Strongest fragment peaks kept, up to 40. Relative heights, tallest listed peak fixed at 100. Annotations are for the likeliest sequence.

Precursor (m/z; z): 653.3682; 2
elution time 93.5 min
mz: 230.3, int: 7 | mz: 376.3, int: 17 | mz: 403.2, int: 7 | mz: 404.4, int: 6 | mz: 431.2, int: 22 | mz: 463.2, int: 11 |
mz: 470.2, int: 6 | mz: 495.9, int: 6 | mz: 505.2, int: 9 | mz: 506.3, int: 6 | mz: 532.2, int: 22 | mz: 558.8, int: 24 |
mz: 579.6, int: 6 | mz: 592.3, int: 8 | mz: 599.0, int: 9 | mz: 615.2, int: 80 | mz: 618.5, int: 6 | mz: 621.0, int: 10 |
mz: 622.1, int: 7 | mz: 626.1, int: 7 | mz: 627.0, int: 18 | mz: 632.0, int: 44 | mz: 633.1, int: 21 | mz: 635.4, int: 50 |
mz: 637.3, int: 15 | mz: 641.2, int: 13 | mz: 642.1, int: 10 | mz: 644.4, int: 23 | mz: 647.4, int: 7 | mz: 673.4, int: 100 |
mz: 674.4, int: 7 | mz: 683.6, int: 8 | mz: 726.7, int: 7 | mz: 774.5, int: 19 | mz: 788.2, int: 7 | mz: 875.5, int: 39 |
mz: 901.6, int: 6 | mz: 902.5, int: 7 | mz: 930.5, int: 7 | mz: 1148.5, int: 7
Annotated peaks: {"673.4": "y4", "615.2": "b5-H2O", "875.5": "y6", "558.8": "y8²⁺", "644.4": "precursor-H2O²⁺", "431.2": "b3", "532.2": "b4", "774.5": "y5", "376.3": "y1", "463.2": "y2", "674.4": "y4+i", "930.5": "b8", "403.2": "a3"}
Top hit: (ac)-M(ox)QITTPISK(tmt)
Confidence: 0.99
Other possibilities: none in contention
PTMs: acetylation on the N-terminus, oxidation on M1 and a TMT 6/10/11-plex tag on K9 | Explained intensity: 55% | Bond coverage: 6 of 8 | Taxon: Paratrimastix pyriformis | Stretches of unproven order: Q2-I3, P6-I7

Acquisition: The origin of the sample is Paratrimastix pyriformis. Experimental condition: material: cells; tmt channels: differential centrifugation subcellular fractions (LOPIT). Digestion was done with trypsin. Which instrument and fragmentation? Orbitrap Fusion and CID. Low-resolution MS/MS; allow 0.5 m/z on fragment masses.